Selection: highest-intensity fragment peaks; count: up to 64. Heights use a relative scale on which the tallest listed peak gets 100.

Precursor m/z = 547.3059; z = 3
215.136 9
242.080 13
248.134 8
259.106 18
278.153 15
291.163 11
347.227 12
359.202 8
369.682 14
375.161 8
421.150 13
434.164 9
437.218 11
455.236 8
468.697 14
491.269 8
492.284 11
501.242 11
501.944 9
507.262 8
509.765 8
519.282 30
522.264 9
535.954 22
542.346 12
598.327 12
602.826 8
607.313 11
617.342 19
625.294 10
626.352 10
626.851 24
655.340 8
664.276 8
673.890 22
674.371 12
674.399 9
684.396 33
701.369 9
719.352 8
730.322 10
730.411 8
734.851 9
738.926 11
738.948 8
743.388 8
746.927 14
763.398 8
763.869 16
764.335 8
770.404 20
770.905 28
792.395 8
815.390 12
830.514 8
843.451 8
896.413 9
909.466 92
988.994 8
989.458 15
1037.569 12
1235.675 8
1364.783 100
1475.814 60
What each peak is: 347.23 y(3) +TVK, 909.47 y(8), 455.24 y(8)++, 1037.57 y(9) +K, 519.28 y(9)++, 626.35 y(11)++ +TL, 1364.78 y(12) +L, 746.93 y(13)++ +Q, 492.28 y(4)-H2O, 617.34 y(11)-H2O++, 673.89 y(12)-H2O++, 674.37 y(12)-NH3++, 259.11 b(2)-NH3, 1475.81 b(13)-H2O
ID: FQLTLKPNTSYTVK
Confidence: 0.90
Mods: none; Elemental formula: C76H122N18O22; Calculated mass: 1638.8981 Da; Cleavages seen: 6 of 13; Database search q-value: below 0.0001; Observed mass: 1638.896 Da; Stretches of unproven order: T4-L5, P7-Y11, T12-K14

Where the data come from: Sample species: Flavobacterium johnsoniae. The sample: medium: CYE medium. The proteins were cleaved with trypsin. The instrument in this experiment was timsTOF Pro.